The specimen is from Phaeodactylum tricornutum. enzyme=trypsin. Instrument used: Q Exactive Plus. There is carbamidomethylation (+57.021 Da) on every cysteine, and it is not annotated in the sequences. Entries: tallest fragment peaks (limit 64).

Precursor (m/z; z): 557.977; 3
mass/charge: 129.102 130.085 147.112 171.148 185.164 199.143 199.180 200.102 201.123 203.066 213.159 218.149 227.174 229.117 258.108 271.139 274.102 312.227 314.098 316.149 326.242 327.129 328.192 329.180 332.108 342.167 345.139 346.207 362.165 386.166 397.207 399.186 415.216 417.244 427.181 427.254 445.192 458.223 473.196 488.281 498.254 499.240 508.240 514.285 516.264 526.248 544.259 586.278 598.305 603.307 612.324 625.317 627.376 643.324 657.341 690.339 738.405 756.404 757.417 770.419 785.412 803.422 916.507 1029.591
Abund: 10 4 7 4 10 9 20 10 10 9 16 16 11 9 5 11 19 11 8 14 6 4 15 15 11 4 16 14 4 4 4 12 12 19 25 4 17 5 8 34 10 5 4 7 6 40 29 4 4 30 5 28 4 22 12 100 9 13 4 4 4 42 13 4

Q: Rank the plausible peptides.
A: ESDLVVLLISDAAQAK
Confidence in the match: 0.99

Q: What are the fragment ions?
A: 147.112 (y1) | 218.149 (y2) | 346.207 (y3) | 417.244 (y4) | 488.281 (y5) | 603.307 (y6) | 690.339 (y7) | 803.422 (y8) | 916.507 (y9) | 1029.591 (y10) | 332.108 (b3) | 445.192 (b4) | 544.259 (b5) | 643.324 (b6) | 756.404 (b7) | 129.102 (y1-H2O) | 130.085 (y1-NH3) | 201.123 (y2-NH3) | 329.180 (y3-NH3) | 586.278 (y6-NH3) | 785.412 (y8-H2O) | 314.098 (b3-H2O) | 427.181 (b4-H2O) | 526.248 (b5-H2O) | 625.317 (b6-H2O) | 738.405 (b7-H2O) | 516.264 (a5) | 171.148 (int. VV-CO) | 185.164 (int. LV-CO) | 199.143 (int. VV) | 199.180 (int. LL-CO) | 200.102 (int. AQ) | 203.066 (int. SD) | 213.159 (int. LV) | 227.174 (int. LL) | 229.117 (int. DL) | 258.108 (int. DAA) | 271.139 (int. AAQ) | 274.102 (int. SDA) | 312.227 (int. LVV) | 316.149 (int. SDL) | 326.242 (int. VLL) | 345.139 (int. SDAA) | 386.166 (int. DAAQ) | 415.216 (int. SDLV) | 427.254 (int. DLVV)

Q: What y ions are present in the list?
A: y1, y2, y3, y4, y5, y6, y7, y8, y9 and y10.